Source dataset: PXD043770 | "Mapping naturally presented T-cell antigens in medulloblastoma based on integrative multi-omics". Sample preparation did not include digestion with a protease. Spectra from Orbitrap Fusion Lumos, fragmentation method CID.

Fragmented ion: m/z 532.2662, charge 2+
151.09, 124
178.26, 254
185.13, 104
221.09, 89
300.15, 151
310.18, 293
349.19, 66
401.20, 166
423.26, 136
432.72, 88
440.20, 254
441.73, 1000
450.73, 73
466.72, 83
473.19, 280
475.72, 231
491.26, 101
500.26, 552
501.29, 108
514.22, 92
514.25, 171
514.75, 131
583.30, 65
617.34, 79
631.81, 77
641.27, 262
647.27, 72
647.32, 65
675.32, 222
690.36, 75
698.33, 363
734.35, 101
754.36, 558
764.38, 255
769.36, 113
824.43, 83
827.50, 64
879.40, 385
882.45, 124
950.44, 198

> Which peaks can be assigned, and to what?
y(2) +KY 310.18 | y(3) +L 423.26 | y(5) +GH 617.34 | y(6) +M[Oxidation] 764.38 | y(7) +D 879.40 | y(7)++ 440.20 | y(8) +A 950.44 | y(8)++ 475.72 | b(2) +IA 185.13 | b(3) +D 300.15 | b(6) +M[Oxidation]GH 641.27 | b(7) +L 754.36 | b(8) +K 882.45 | b(8)++ 441.73 | y(8)-H2O++ 466.72 | b(7)-CH4SO 690.36 | b(8)-H2O++ 432.72 | precursor-CH4SO++ 500.26

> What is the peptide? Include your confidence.
IADM[Oxidation]GHLKY
Reliability: 99%
Runners-up: none

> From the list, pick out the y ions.
y2, y3, y5, y6, y7 and y8.

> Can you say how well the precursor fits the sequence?
Referenced to the computed m/z of 532.2657, the error is +1.0 ppm.

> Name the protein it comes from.
Proliferating cell nuclear antigen (PCNA, P12004), residues 241 to 249.

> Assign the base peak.
Ion b(8)++ is the peak at m/z 441.73: the first 8 residues (IADMGHLK), charge 2+.